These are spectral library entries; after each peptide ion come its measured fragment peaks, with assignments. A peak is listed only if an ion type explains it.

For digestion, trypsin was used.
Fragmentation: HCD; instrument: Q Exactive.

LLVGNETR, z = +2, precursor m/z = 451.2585
112.087 16 imm. R-NH3
158.092 21 y1-NH3
175.119 97 y1
199.180 76 a2
227.175 29 b2
276.165 20 y2
576.272 63 y5
675.341 100 y6
788.426 12 y7
Probability: 0.98

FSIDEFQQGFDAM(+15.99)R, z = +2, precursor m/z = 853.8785
120.081 100 imm. F
175.119 37 y1
207.113 51 a2
217.100 20 b2-H2O
235.107 70 b2
322.155 8 y2
329.192 47 y3-CH4SO
330.178 21 b3-H2O
334.137 18 int FDA
358.158 19 int IDE
392.145 32 int DEF
393.191 39 y3
463.222 19 b4
508.218 29 y4
520.205 10 int DEFQ
574.249 18 b5-H2O
591.286 13 y5-CH4SO
648.309 79 y6-CH4SO
655.283 10 y5
712.308 79 y6
776.367 50 y7-CH4SO
823.334 22 y7-NH3
840.365 42 y7
904.424 52 y8-CH4SO
951.396 18 y8-NH3
968.424 39 y8
1051.493 65 y9-CH4SO
1115.494 27 y9
1180.539 29 y10-CH4SO
1295.563 52 y11-CH4SO
1359.564 20 y11
Probability: 0.99

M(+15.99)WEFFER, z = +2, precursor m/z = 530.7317
112.087 7 imm. R-NH3
120.081 58 imm. F
158.093 7 y1-NH3
159.092 9 imm. W
175.119 77 y1
249.123 6 int EF-CO
277.117 14 int EF
287.133 8 y2-NH3
304.162 15 y2
306.126 61 a2
334.119 16 b2
434.200 8 y3-NH3
451.228 38 y3
463.167 14 b3
498.733 32 prec-CH4SO^2
598.297 95 y4
709.332 19 y5-H2O
727.339 100 y5
896.384 12 y6-NH3
913.415 28 y6
Probability: 0.99

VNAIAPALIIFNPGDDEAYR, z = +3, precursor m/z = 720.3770
120.081 70 imm. F
136.076 26 imm. Y
175.119 31 y1
214.118 35 b2
240.133 14 int APA
282.181 36 int IAP
285.154 39 b3
299.172 17 int NAI
353.218 44 int AIAP
395.265 22 int PALI
461.697 28 y8^2
538.259 19 y4
653.288 15 y5
733.424 11 b8-NH3
750.442 24 b8
825.333 15 y7
863.536 17 b9
922.387 100 y8
1036.426 25 y9
1183.496 26 y10
Probability: 0.99

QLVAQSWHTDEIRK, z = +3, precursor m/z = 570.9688
110.071 82 imm. H
129.102 100 y1-H2O
130.086 30 y1-NH3
147.113 67 y1
159.092 59 imm. W
214.154 84 a2
224.139 55 b2-H2O
242.150 29 b2
324.190 40 b3-NH3
416.299 36 y3
449.741 36 y7^2
545.337 36 y4
564.967 55 prec-H2O^3
586.294 45 y9^2
641.318 26 y10-H2O^2
641.811 58 y10-NH3^2
660.367 28 y5
677.335 29 y11-NH3^2
685.843 92 y11^2
735.373 45 y12^2
735.876 50 y12^2+i
761.411 92 y6
898.477 66 y7
Probability: 0.99